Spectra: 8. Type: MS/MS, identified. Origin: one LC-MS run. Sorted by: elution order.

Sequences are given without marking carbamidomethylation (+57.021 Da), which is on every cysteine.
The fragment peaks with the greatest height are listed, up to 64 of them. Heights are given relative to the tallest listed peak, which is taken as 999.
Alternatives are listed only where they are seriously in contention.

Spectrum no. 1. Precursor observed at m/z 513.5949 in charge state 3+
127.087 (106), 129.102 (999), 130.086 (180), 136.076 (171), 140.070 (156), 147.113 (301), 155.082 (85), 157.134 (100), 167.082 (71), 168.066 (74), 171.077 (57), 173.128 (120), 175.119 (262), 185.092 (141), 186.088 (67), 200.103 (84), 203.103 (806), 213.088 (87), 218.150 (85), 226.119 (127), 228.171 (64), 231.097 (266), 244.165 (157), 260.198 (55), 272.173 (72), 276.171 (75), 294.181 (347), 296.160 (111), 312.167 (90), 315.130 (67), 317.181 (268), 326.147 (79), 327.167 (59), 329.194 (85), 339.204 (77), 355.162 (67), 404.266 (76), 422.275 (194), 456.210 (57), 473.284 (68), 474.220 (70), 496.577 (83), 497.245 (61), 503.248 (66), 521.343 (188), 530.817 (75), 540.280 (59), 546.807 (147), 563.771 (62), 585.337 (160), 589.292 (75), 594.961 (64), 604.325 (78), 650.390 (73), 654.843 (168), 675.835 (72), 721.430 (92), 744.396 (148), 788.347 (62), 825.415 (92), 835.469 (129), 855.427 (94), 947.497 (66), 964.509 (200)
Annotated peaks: 129.102 y1-H2O, 130.086 y1-NH3, 147.113 y1, 186.088 int(NA), 203.103 a2, 213.088 b2-H2O, 228.171 int(VK), 231.097 b2, 276.171 y2-H2O, 294.181 y2, 315.130 int(ENA), 317.181 y5-NH3^2, 404.266 y3-H2O, 422.275 y3, 474.220 int(ETDK), 521.343 y4, 546.807 y9^2, 604.325 y10^2, 650.390 y5, 654.843 y11^2, 721.430 y6, 835.469 y7, 964.509 y8
Peptide: TETDKENAEVKFK
Confidence: secure
PTMs: none | Calculated mass: 1537.7624 Da | Mass error: +0.3 ppm | Bonds covered: 11 of 12 | Protein's organism: Homo sapiens | Stretches of unproven order: T1-E2

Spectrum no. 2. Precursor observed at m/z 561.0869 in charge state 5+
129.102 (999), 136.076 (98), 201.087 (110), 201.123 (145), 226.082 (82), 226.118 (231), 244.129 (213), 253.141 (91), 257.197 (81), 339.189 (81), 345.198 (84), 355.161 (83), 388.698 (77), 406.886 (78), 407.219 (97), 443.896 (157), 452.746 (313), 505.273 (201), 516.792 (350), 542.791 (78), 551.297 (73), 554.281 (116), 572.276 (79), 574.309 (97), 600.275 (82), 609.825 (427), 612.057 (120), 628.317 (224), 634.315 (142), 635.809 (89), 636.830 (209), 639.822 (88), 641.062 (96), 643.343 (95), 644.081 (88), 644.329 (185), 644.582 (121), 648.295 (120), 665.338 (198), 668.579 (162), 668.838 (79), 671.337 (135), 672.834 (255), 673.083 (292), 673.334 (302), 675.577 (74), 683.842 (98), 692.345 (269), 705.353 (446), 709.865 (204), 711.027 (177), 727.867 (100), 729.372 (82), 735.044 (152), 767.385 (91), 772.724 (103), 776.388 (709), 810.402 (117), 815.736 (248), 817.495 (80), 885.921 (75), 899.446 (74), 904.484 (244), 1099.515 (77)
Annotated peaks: 129.102 y1-H2O, 201.087 int(AE), 201.123 a2, 244.129 int(DK), 253.141 y4^2, 257.197 int(KK), 388.698 y7^2, 406.886 y11^3, 407.219 y11^3 isotope, 452.746 y8^2, 505.273 y4, 516.792 y9^2, 574.309 y10^2, 609.825 y11^2, 628.317 b11^2, 634.315 y5, 643.343 a6, 665.338 y12-H2O^2, 671.337 b6, 673.334 y18^3, 692.345 b12^2, 705.353 y6, 709.865 y13^2, 711.027 y19^3, 727.867 b13^2, 772.724 y21^3, 776.388 y7, 815.736 y22^3, 899.446 b8, 904.484 y8
Peptide: LDKENALDRAEQAEADKKAAEDRSK
Confidence: secure
PTMs: none | Calculated mass: 2800.3951 Da | Mass error: +1.1 ppm | Bonds covered: 16 of 24 | Protein's organism: Homo sapiens | Stretches of unproven order: L1-K3, N5-A6, R9-E11, D22-K25

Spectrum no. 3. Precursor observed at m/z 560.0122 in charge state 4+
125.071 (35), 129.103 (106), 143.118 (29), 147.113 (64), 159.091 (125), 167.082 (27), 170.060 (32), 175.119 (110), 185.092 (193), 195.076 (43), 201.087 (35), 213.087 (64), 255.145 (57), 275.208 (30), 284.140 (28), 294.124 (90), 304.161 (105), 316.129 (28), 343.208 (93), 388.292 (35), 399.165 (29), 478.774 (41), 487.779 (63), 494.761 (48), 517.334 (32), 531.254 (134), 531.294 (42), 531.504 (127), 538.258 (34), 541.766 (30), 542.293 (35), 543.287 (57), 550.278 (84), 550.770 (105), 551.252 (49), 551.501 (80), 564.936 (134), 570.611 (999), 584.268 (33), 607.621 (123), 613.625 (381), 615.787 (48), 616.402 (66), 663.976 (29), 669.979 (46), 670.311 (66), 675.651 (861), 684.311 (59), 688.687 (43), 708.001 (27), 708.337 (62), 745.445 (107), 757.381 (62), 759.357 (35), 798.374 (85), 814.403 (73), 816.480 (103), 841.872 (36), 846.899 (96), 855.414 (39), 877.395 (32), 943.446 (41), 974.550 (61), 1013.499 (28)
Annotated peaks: 159.091 W immonium, 175.119 y1, 185.092 a2, 195.076 b2-H2O, 201.087 int(EA), 213.087 b2, 255.145 y2-NH3, 284.140 int(PW), 316.129 int(WE), 343.208 y3, 399.165 b3, 531.254 y18^4, 531.504 y18^4 isotope, 538.258 y14^3, 543.287 y5, 570.611 y15^3, 613.625 y16^3, 615.787 y11^2, 675.651 y17^3, 708.001 y18^3, 708.337 y18^3 isotope, 759.357 y7, 798.374 y14-NH3^2, 846.899 y15-NH3^2, 855.414 y15^2
Peptide: DPWEPPREGREESEAEAPR
Confidence: secure
PTMs: none | Calculated mass: 2236.0145 Da | Mass error: +2.3 ppm | Bonds covered: 10 of 18 | Protein's organism: Homo sapiens | Stretches of unproven order: P6-E8, G9-E12, S13-E14, A15-E16, A17-P18

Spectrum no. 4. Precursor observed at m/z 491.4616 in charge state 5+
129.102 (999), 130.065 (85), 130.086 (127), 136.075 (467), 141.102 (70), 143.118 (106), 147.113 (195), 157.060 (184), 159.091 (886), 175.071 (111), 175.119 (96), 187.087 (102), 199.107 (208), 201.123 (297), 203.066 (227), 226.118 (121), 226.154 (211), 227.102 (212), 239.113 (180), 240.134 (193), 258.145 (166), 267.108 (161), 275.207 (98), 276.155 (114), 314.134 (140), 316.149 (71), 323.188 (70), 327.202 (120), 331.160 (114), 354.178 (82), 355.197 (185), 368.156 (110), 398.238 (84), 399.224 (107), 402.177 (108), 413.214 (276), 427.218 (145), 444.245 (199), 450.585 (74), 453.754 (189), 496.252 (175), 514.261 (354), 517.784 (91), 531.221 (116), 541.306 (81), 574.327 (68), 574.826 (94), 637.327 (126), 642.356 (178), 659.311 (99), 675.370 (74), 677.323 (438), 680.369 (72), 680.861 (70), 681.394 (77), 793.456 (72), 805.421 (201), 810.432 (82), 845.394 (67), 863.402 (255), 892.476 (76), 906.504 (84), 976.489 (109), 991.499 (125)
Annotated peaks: 129.102 y1-H2O, 130.086 y1-NH3, 136.075 Y immonium, 147.113 y1, 159.091 W immonium, 175.071 int(SD-CO), 199.107 b2-NH3, 203.066 int(SD), 226.118 int(PQ), 226.154 int(KP), 227.102 int(PE), 239.113 int(TH), 258.145 y2-H2O, 267.108 int(HE), 276.155 y2, 314.134 b3-NH3, 316.149 int(SDI), 327.202 int(PKT), 331.160 b3, 354.178 int(PQQ), 355.197 int(PEK), 368.156 int(THE), 402.177 int(YTH), 413.214 y3, 427.218 b4-NH3, 444.245 b4, 450.585 b12^3, 496.252 y4-H2O, 514.261 y4, 531.221 int(YTHE), 659.311 y5-H2O, 675.370 b12^2, 677.323 y5, 680.369 int(PKTPQQ), 681.394 int(PEKPKT), 845.394 y6-H2O, 863.402 y6, 892.476 y14^2, 976.489 y7
Peptide: KSDIPEKPKTPQQLWYTHEK
Confidence: secure
PTMs: none | Calculated mass: 2452.2751 Da | Mass error: -1.4 ppm | Bonds covered: 11 of 19 | Protein's organism: Homo sapiens | Stretches of unproven order: K1-D3, P5-E6, K7-Q12

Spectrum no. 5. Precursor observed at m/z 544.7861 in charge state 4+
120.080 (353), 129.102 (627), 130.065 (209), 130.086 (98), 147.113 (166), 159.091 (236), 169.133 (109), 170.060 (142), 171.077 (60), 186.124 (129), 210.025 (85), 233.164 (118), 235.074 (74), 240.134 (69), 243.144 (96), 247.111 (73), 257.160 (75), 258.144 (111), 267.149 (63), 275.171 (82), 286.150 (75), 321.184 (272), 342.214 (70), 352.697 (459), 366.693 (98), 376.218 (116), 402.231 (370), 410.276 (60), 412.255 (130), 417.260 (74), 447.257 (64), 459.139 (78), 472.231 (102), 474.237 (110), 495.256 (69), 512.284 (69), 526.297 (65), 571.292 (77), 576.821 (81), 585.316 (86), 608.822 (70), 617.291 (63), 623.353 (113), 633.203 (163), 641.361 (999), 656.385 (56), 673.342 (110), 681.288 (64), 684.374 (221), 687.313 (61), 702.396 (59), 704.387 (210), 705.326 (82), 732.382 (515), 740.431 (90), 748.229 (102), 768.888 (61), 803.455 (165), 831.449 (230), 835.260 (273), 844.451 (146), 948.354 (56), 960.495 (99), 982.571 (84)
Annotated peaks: 120.080 F immonium, 129.102 y1-H2O, 130.086 y1-NH3, 147.113 y1, 159.091 W immonium, 186.124 int(GK), 233.164 a2, 235.074 int(SM[+15.9949]), 243.144 int(GGK), 257.160 y2-H2O, 258.144 y2-NH3, 275.171 y2, 286.150 int(RE), 321.184 y6^2, 342.214 int(GGKV), 366.693 b5^2, 376.218 y3, 417.260 b3, 447.257 y4, 472.231 int(REW), 495.256 int(PPATQ), 526.297 y5-H2O, 576.821 y12-CH4SO^2, 585.316 int(LREW), 608.822 y12^2, 617.291 b10-H2O^2, 623.353 y6-H2O, 641.361 y6, 673.342 y13^2, 704.387 a5, 732.382 b5, 740.431 y7, 803.455 a6, 831.449 b6, 960.495 b7, 982.571 y10
Peptide: FLREWVESM[+15.9949]GGKVPPATQK
Confidence: secure
PTMs: oxidation on M9 | Calculated mass: 2175.1147 Da | Mass error: +0.3 ppm | Bonds covered: 11 of 18 | Stretches of unproven order: F1-R3, E4-W5, S8-M9, G10-K12

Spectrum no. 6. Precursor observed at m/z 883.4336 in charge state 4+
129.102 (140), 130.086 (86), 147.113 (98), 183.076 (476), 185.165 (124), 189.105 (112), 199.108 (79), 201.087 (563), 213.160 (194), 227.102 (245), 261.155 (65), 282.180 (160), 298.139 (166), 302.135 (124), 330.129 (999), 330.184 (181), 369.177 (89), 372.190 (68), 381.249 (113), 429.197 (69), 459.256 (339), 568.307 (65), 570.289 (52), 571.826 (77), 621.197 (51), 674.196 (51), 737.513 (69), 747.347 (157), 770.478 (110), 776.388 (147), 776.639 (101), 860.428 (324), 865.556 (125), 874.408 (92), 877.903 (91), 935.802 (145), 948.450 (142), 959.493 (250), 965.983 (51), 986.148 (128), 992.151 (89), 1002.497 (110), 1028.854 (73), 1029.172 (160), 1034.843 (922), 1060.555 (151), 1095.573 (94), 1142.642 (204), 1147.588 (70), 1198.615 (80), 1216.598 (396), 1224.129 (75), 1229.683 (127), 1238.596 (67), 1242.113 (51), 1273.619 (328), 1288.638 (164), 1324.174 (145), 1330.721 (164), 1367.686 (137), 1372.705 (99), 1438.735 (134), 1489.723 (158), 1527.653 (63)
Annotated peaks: 129.102 y1-H2O, 130.086 y1-NH3, 147.113 y1, 183.076 b2-H2O, 199.108 int(PE-CO), 201.087 b2, 227.102 int(PE), 298.139 int(PEA), 302.135 a3, 330.129 b3, 369.177 int(PEAA), 429.197 b4, 571.826 y10^2, 935.802 y25^3, 959.493 y26^3, 1002.497 y27^3, 1034.843 y28^3, 1095.573 y19^2, 1142.642 y10, 1224.129 y21^2, 1229.683 y11, 1288.638 y22^2, 1324.174 y23^2, 1330.721 y12, 1367.686 y24^2, 1438.735 y26^2
Peptide: [+42.0106]-SAEVPEAASAEEQKEMEDKVTSPEKAEEAKLK
Confidence: probable
PTMs: acetylation on the N-terminus | Calculated mass: 3529.6982 Da | Mass error: +2.0 ppm | Bonds covered: 15 of 31 | Protein's organism: Homo sapiens | Stretches of unproven order: S1-A2, E12-Q13, K14-V20, P23-L31

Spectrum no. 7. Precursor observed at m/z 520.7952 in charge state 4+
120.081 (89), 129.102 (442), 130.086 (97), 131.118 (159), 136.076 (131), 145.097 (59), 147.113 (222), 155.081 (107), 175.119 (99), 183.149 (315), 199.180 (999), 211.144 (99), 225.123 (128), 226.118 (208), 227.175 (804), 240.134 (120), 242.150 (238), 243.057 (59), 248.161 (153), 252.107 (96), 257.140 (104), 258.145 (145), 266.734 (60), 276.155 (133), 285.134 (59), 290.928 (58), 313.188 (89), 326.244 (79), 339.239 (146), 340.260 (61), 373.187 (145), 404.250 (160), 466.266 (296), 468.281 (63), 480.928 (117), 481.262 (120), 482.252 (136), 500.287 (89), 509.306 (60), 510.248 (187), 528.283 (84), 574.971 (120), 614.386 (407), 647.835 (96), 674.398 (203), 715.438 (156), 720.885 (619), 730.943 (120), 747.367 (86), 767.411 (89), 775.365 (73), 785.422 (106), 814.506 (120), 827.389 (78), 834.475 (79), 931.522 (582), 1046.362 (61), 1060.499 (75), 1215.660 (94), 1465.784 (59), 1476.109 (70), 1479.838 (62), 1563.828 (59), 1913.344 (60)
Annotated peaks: 120.081 F immonium, 129.102 y1-H2O, 130.086 y1-NH3, 136.076 Y immonium, 147.113 y1, 155.081 int(PG), 183.149 int(PL-CO), 199.180 a2, 211.144 int(PL), 226.118 int(PQ), 227.175 b2, 242.150 int(LQ), 257.140 int(FH-CO), 258.145 y2-H2O, 276.155 y2, 285.134 int(FH), 313.188 int(LQA), 339.239 int(PLK), 340.260 b3, 373.187 int(PQF), 404.250 y3, 466.266 y8^2, 468.281 int(PLKE), 480.928 y12^3, 481.262 y12^3 isotope, 510.248 int(PQFH), 528.283 int(PGYPL), 614.386 y5, 720.885 y12^2, 834.475 y7, 931.522 y8, 1215.660 y10, 1563.828 b14
Peptide: LLLQATPQFHPGYPLKEK
Confidence: secure
PTMs: none | Calculated mass: 2079.1517 Da | Mass error: -0.0 ppm | Bonds covered: 11 of 17 | Protein's organism: Homo sapiens | Stretches of unproven order: Q4-T6, P7-Q8, F9-H10, G12-Y13

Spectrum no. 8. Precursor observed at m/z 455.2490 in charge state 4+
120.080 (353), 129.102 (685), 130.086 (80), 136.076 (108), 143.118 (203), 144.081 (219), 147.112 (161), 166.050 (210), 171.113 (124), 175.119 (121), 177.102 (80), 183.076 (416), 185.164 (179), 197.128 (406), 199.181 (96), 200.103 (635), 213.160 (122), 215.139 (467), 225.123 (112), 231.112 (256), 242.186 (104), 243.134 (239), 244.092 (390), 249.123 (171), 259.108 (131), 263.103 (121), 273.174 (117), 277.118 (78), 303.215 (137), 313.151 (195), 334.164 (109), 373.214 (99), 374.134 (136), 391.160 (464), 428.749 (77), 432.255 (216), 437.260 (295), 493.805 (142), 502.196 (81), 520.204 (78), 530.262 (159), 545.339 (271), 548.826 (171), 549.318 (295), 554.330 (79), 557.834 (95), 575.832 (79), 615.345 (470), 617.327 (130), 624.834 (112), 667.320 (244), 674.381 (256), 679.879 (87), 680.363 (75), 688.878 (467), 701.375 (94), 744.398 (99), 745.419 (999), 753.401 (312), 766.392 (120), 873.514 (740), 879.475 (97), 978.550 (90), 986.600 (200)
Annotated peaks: 120.080 F immonium, 129.102 y1-H2O, 130.086 y1-NH3, 147.112 y1, 183.076 b2-NH3, 200.103 b2, 215.139 int(LE-CO), 225.123 int(LE-H2O), 242.186 int(IK), 243.134 int(LE), 244.092 int(N[+0.9840]Q), 249.123 int(EF-CO), 259.108 int(EF-H2O), 263.103 int(FN[+0.9840]), 273.174 y4^2, 277.118 int(EF), 303.215 y2, 373.214 y6^2, 391.160 int(FN[+0.9840]Q), 428.749 y7-NH3^2, 432.255 y3, 437.260 y7^2, 493.805 y8^2, 520.204 int(EFN[+0.9840]Q), 545.339 y4, 548.826 y9-H2O^2, 549.318 y9-NH3^2, 557.834 y9^2, 615.345 y10^2, 674.381 y5, 679.879 y11-H2O^2, 680.363 y11-NH3^2, 688.878 y11^2, 744.398 y12-H2O^2, 745.419 y6, 753.401 y12^2, 873.514 y7, 986.600 y8
Peptide: AQLEFN[+0.9840]QIKAEIERK
Confidence: probable
PTMs: deamidation on N6 | Calculated mass: 1816.9683 Da | Mass error: -0.8 ppm | Bonds covered: 13 of 14 | Stretches of unproven order: A1-Q2

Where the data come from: The sample comes from Homo sapiens. The sample: clinical group: histologically normal; time: fetal; material: heart; extract: basic reversed-phase peptide fractionation; method: basic reversed-phase fractionation, LTQ Orbitrap Elite; fraction: 15. Digestion of the proteins employed trypsin. For these spectra the fragmentation method was HCD.